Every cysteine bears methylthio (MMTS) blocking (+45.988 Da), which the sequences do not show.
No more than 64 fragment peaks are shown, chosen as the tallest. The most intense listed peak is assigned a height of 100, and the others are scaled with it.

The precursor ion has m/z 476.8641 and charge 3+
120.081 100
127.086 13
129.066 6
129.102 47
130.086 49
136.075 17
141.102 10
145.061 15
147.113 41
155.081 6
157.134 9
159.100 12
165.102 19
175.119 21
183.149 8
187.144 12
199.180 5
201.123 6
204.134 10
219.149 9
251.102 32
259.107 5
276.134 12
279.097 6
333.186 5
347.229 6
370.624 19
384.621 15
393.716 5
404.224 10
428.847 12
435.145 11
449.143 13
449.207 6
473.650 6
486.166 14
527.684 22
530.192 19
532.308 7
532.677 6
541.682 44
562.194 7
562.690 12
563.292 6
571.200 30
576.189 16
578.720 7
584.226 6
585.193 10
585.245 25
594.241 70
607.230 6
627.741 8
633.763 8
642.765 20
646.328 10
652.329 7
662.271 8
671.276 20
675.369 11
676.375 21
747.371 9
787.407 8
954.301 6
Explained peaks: 147.113 [y1 +K]; 347.229 [y3 +SI]; 532.308 [y5 +GQ]; 594.241 [y10++]; 642.765 [y11++ +P]; 428.847 [y11+++]; 671.276 [y12++ +G]; 145.061 [b2 +SG]; 954.301 [b9]; 129.102 [y1-H2O]; 130.086 [y1-NH3]; 633.763 [y11-H2O++]; 662.271 [y12-H2O++]
Rank 1: SGPPLCEEGQSIK plus a calcium ion in place of two protons (+37.947 Da), site not determined
Probability correct: 0.90
Protein: Lipoyl-binding domain-containing protein (AXG93_1335s1120, A0A176W7L6)
Residues: 233-245

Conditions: Taxonomy: Marchantia polymorpha. Digestion was done with trypsin. MS/MS on Orbitrap Exploris 480, fragmentation by HCD.